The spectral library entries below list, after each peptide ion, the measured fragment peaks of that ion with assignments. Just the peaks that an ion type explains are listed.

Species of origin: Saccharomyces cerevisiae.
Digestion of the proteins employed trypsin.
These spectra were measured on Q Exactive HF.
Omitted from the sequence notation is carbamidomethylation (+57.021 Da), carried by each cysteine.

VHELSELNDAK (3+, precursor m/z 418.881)
(87.056,12) <immonium N>
(102.055,44) <immonium E>
(110.072,100) <immonium H>
(129.102,95) <y1-H2O>
(147.113,92) <y1>
(200.139,10) <y2-H2O>
(218.150,74) <y2>
(237.134,98) <b2>
(301.114,10) <int(NDA)>
(333.176,22) <y3>
(343.161,11) <int(LND)>
(366.177,85) <b3>
(430.193,13) <y4-NH3>
(447.219,28) <y4>
(548.285,12) <b5-H2O>
(560.303,16) <y5>
Chance of being right: 99%